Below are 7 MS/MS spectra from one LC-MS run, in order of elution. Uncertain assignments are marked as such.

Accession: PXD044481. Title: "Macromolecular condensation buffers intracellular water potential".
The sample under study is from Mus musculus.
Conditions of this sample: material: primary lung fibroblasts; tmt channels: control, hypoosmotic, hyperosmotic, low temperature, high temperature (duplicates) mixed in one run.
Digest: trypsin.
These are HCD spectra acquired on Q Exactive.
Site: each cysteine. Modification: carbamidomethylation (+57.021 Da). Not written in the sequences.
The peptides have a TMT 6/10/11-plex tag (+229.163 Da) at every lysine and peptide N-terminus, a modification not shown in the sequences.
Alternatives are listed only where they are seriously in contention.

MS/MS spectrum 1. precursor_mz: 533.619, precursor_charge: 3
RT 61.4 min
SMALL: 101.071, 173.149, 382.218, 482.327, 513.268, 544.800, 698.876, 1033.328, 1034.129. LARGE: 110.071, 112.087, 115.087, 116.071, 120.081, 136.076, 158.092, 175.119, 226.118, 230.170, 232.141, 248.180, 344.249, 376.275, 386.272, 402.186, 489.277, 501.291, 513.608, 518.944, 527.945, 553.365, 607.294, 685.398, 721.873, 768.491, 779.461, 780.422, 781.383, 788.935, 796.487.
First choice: RLAPEYEAAATR with a sodium ion in place of a proton (+21.982 Da); the site is not settled, 40%
Peak identities: imm(R-NH3) = 112.087 | imm(Y) = 136.076 | y1-NH3 = 158.092 | y1 = 175.119 | whole tag = 230.170 | b1 = 386.272 | y7^2 = 402.186 | b2-NH3 = 482.327 | y5 = 489.277 | parent-NH3^3 = 527.945 | b3-NH3 = 553.365 | y11^2 = 607.294 | a5 = 768.491 | b5-NH3 = 779.461 | b5 = 796.487

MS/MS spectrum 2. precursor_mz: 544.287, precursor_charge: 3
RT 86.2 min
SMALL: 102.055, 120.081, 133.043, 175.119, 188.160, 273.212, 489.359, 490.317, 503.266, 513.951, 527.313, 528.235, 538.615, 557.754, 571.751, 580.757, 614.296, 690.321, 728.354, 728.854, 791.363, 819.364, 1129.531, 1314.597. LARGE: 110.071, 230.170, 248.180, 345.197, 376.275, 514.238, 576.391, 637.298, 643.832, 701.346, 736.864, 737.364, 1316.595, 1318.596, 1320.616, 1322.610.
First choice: DSACQLESLK with a sodium ion in place of a proton (+21.982 Da) (unlocalised), 90%
Species: Mus musculus
Peak identities: imm(C(cam)) = 133.043 | whole tag = 230.170 | b1 = 345.197 | y1 = 376.275 | y2 = 489.359 | b3 = 503.266 | parent-NH3^3 = 538.615 | y3 = 576.391 | y9^2 = 643.832

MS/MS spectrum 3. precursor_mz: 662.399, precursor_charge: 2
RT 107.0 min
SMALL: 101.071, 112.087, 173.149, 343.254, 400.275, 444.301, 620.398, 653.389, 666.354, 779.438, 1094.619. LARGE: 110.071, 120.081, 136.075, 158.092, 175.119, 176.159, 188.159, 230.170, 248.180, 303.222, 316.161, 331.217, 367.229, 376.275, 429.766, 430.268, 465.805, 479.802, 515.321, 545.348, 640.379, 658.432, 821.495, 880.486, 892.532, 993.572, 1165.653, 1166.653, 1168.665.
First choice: TITLYAVTGR, 90%
Modifications: only the fixed ones | Bond coverage: 7 of 9 | Species: Mus musculus | Termini: one end was not made by the enzyme | Order not fixed by the main ion series: V7-G9
Peak identities: imm(R-NH3) = 112.087 | imm(Y) = 136.075 | y1-NH3 = 158.092 | y1 = 175.119 | whole tag = 230.170 | a1 = 303.222 | y3-NH3 = 316.161 | b1 = 331.217 | b2 = 444.301 | b3 = 545.348 | parent-H2O^2 = 653.389 | b4 = 658.432 | y6 = 666.354 | y7 = 779.438 | b5 = 821.495 | y8 = 880.486 | b6 = 892.532 | y9 = 993.572

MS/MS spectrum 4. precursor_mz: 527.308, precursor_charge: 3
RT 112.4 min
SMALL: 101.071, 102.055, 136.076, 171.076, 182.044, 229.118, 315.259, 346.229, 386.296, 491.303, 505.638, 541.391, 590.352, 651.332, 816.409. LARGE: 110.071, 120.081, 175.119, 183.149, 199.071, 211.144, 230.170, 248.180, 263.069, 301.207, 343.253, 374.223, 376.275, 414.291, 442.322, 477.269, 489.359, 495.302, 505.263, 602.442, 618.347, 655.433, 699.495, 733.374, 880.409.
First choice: GSMIDM(+15.99)PLLK picked at isotope +1, 90%
Modifications: oxidation on M6 | Bond coverage: 8 of 9 | Order not fixed by the main ion series: G1-S2
Peak identities: internal PL-CO = 183.149 | internal PL = 211.144 | internal ID = 229.118 | whole tag = 230.170 | internal DM(+15.99) = 263.069 | a2 = 346.229 | b2 = 374.223 | y1 = 376.275 | a3 = 477.269 | y2 = 489.359 | b3 = 505.263 | parent-CH4SO^3 = 505.638 | a4 = 590.352 | y3 = 602.442 | b4 = 618.347 | y4 = 699.495 | b5 = 733.374 | b6-CH4SO = 816.409 | b6 = 880.409

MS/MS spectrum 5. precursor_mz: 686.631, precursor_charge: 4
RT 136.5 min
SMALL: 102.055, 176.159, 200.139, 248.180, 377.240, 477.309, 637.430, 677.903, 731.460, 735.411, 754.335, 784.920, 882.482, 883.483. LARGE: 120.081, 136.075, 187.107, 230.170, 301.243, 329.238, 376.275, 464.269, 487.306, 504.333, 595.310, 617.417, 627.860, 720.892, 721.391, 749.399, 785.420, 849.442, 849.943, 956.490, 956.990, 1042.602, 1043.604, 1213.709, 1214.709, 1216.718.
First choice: FSMPGFKGEGAEVDVNLQK picked at isotope +3, 90%
Modifications: only the fixed ones | Bond coverage: 7 of 18 | Species: Mus musculus | Order not fixed by the main ion series: P4-V15
Peak identities: imm(E) = 102.055 | imm(F) = 120.081 | whole tag = 230.170 | y1 = 376.275 | b1 = 377.240 | b2 = 464.269 | y2-NH3 = 487.306 | y2 = 504.333 | b3 = 595.310 | y3 = 617.417 | y4 = 731.460

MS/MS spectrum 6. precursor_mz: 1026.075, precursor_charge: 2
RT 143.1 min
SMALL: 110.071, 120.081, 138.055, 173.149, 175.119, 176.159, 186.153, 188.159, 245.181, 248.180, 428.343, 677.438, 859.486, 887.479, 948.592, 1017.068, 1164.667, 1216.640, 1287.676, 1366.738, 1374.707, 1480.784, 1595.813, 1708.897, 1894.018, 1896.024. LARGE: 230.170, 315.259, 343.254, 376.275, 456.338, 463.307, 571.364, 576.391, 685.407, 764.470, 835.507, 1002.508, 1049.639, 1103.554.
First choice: LLDNW(+15.99)DTLASTLSK, 90%
Modifications: oxidation on W5 | Bond coverage: 13 of 13 | Species: Bos taurus | Order not fixed by the main ion series: none
Peak identities: whole tag = 230.170 | a1 = 315.259 | b1 = 343.254 | y1 = 376.275 | a2 = 428.343 | b2 = 456.338 | y2 = 463.307 | b3 = 571.364 | y3 = 576.391 | y4 = 677.438 | b4 = 685.407 | y5 = 764.470 | y6 = 835.507 | a5 = 859.486 | b5 = 887.479 | y7 = 948.592 | b6 = 1002.508 | parent-H2O^2 = 1017.068 | y8 = 1049.639 | b7 = 1103.554 | y9 = 1164.667 | b8 = 1216.640 | b9 = 1287.676 | y10 = 1366.738 | b10 = 1374.707 | y11 = 1480.784 | y12 = 1595.813 | y13 = 1708.897

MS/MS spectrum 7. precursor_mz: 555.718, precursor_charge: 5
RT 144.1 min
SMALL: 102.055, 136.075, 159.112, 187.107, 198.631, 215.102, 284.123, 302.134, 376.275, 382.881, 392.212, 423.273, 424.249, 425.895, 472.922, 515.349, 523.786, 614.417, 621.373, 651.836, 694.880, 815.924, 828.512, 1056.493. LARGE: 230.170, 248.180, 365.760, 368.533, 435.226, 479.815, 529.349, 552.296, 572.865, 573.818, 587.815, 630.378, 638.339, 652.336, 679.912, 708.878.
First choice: LLGSLDIDHNQYKFGHTK picked at isotope +1, 40%; else DSSPSRDFLPALGSLRPPIIIHR picked at isotope +1, 10%
Different peptides fit this precursor.
Peak identities, assuming the first: imm(Y) = 136.075 | whole tag = 230.170 | y1 = 376.275 | b6 = 828.512